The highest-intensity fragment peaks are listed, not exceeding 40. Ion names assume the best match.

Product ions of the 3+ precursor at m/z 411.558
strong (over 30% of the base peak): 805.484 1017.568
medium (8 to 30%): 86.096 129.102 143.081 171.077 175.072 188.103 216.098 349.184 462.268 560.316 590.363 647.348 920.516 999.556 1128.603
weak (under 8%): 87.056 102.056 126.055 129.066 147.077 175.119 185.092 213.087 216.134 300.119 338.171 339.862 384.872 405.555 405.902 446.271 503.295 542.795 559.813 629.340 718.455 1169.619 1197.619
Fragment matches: 175.12 (y1 +R) | 349.18 (y3 +SS) | 462.27 (y4 +I) | 590.36 (y5 +K) | 718.46 (y6 +K) | 805.48 (y7 +S) | 920.52 (y8 +D) | 1017.57 (y9 +P) | 339.86 (y9+++) | 559.81 (y10++ +T) | 216.10 (b2 +NT) | 999.56 (y9-H2O) | 87.06 (a1) | 188.10 (a2) | 405.56 (prec-H2O+++) | 147.08 (internal SS-CO) | 175.07 (internal SS) | 185.09 (internal PD-CO) | 213.09 (internal PD) | 216.13 (internal SK) | 300.12 (internal PDS) | 86.10 (Imm-L/I)
Match: NTPDSKKISSR
Confidence: 0.99
Lower-ranked matches: none
Modifications: none
Chemical formula: C50H89N17O19
Backbone bonds with an ion: 9 of 10
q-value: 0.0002
Protein: Centromere protein C (CENPC, Q03188)
Residues: 129-139
Taxon: Homo sapiens
Measured neutral mass: 1231.652 Da
Residues the ladder does not order: none

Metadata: The origin of the sample is Homo sapiens. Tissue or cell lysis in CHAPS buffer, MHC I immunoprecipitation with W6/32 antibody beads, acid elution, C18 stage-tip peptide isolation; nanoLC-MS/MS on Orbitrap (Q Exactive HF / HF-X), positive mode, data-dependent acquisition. The sample: extract: MHC class I immunoprecipitated peptides. Protease: none.